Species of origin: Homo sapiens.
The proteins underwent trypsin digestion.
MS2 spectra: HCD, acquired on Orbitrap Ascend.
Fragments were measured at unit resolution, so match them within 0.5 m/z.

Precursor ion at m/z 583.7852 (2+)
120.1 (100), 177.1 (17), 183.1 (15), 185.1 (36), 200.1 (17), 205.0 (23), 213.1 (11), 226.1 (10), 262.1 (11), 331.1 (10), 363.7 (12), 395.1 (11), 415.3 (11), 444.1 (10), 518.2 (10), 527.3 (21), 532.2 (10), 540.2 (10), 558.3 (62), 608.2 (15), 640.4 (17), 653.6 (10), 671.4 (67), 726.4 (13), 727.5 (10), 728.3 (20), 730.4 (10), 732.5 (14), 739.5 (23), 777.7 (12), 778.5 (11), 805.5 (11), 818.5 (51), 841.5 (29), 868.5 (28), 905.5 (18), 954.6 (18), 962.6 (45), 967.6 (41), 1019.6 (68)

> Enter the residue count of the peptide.
10 amino acid residues.

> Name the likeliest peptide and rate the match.
FGGSFLNC[+57.0215]VR[+10.0083] (very strong, 99%)

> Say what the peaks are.
| m/z | ion |
|---|---|
| 1019.6 | y9 |
| 671.4 | y5 |
| 558.3 | y4 |
| 818.5 | y6 |
| 962.6 | y8 |
| 185.1 | y1 |
| 205.0 | b2 |
| 905.5 | y7 |
| 177.1 | a2 |
| 262.1 | b3 |
| 540.2 | y4-H2O |

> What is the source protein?
Queuosine 5'-phosphate N-glycosylase/hydrolase (QNG1, Q5T6V5), residues 163 to 172.

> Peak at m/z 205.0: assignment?
Assignment for m/z 205.0: b2, i.e. the first 2 residues (FG), charge 1+.

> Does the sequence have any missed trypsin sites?
It has none.